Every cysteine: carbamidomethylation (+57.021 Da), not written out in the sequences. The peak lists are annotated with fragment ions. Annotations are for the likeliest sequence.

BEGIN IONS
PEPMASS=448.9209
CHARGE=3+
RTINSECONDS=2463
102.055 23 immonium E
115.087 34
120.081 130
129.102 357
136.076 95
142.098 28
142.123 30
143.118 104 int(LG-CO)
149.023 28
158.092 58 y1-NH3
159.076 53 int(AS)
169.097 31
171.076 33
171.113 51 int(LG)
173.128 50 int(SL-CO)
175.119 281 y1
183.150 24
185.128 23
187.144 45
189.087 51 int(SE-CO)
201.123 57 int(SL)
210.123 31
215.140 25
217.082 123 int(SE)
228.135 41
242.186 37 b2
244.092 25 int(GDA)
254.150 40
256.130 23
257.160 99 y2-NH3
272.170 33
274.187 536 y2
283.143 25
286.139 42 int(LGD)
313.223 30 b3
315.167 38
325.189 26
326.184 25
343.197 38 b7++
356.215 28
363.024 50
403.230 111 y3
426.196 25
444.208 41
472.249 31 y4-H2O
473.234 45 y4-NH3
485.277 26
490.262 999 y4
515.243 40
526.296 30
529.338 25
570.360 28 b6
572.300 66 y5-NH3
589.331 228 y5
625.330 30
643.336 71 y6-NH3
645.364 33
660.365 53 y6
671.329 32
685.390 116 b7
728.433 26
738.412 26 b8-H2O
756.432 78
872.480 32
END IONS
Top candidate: IKASLGDAVSEVR
Confidence in the match: fairly confident, 95%
Bonds covered: 9 of 12
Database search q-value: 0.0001
Precursor neutral mass: 1343.741 Da

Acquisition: Digestion protease: trypsin. Fragmentation was carried out by HCD, with Q Exactive as the instrument.